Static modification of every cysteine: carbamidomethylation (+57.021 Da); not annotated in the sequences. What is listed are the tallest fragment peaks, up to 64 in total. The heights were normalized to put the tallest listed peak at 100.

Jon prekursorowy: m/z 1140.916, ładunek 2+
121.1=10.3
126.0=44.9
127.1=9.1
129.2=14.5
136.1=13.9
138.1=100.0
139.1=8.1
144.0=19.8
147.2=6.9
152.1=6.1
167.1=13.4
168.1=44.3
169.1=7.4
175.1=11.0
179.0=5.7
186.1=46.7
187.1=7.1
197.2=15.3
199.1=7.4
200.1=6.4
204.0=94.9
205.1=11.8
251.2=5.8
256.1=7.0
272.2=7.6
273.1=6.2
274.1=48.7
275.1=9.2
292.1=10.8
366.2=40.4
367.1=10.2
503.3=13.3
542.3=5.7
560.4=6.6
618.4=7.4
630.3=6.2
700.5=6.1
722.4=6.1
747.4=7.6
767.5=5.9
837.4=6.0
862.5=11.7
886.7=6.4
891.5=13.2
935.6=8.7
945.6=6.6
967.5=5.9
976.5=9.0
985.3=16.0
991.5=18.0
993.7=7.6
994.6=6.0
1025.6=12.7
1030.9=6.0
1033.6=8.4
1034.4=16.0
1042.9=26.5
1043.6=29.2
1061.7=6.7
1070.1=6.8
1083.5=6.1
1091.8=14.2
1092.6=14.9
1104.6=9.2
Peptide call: unassigned
Measured neutral mass: 2279.817 Da

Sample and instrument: Biological source: Homo sapiens. Recorded for this sample: material: fresh frozen brain tissue; clinical group: normal brain. Recorded on Orbitrap Fusion Lumos. Fragment masses are of low resolution, good to about 0.5 m/z.